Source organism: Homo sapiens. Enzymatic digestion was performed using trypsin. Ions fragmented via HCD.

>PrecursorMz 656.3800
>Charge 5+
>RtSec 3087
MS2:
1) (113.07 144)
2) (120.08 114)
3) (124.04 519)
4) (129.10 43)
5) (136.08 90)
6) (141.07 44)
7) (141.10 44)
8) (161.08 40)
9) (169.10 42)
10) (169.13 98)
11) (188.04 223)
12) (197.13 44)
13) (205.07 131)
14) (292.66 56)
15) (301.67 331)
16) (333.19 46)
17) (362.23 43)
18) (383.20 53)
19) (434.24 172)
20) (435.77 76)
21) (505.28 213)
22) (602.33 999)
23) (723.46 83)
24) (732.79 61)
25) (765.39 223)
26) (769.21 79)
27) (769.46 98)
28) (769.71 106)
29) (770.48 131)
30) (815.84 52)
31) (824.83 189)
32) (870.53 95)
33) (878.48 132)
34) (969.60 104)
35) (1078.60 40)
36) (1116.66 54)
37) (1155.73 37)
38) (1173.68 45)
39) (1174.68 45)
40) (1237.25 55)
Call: GM[Oxidation]PVTARVVFVFGPDKKLKLSILYPATTGR
Estimated probability: 90%
Explained intensity: 55%
Cleavages seen: 8 of 29
Observed mass: 3276.864 Da
Matched peaks:
120.08,imm F
136.08,imm Y
141.07,b2-CH4SO
141.10,PA-CO internal
169.10,PA internal
169.13,PV-CO internal
197.13,PV internal
205.07,b2
292.66,y6-H2O++
301.67,y6++
333.19,y3
383.20,y7++
434.24,y4
505.28,y5
602.33,y6
765.39,y7
878.48,y8
1078.60,y10